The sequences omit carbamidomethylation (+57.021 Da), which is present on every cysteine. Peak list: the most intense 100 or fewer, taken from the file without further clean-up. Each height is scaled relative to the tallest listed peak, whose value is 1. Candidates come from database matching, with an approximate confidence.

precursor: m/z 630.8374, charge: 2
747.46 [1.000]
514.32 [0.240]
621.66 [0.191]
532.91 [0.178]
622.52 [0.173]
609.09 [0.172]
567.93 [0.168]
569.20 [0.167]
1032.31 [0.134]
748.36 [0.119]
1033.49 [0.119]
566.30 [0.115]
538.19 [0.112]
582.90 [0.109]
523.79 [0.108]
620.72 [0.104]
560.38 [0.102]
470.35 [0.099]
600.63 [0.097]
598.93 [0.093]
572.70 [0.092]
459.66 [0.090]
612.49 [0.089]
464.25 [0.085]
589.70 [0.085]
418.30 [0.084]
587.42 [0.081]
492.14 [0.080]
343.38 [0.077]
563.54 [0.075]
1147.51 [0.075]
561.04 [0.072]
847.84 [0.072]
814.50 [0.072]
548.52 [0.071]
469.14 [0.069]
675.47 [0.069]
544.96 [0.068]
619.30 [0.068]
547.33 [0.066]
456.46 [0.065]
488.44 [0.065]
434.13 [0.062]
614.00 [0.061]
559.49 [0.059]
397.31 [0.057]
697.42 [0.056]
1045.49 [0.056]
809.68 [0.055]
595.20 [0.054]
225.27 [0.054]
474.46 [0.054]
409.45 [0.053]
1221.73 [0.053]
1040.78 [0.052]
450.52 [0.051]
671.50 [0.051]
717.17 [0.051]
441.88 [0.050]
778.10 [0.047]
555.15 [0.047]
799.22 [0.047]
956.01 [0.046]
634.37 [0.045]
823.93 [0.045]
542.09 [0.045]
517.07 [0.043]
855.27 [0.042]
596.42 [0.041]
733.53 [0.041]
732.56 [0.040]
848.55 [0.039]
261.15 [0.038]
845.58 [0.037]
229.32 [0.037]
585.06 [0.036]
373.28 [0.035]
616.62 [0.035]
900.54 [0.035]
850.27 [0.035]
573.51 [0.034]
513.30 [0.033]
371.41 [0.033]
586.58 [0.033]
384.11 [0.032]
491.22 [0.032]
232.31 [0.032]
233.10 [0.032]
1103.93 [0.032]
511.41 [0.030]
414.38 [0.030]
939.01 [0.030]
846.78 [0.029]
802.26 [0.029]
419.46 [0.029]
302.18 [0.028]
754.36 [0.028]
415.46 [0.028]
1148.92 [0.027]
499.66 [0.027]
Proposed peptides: {"LDADVISIEASK": "99%"}
Molecular formula: C54H93N13O21
Intensity explained: 23%
Bond coverage: 4 of 11
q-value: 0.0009
Taxon: Serendipita vermifera
Measured neutral mass: 1259.660 Da
Residues whose order the peaks leave open: L1-V5, E9-K12
Assigned peaks: 397.31 b4-H2O; 434.13 y4; 514.32 b5; 547.33 y5; 621.66 precursor-H2O²⁺; 634.37 y6; 747.46 y7; 748.36 y7+i

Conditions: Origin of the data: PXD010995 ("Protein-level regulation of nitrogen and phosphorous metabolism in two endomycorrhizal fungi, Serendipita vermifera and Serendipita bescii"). The sample was sourced from Serendipita vermifera MAFF 305830. Conditions of this sample: method: 2D LC-MS/MS, LTQ Orbitrap. Proteolysis was carried out with trypsin. MS2 resolution: low (0.5 m/z tolerance).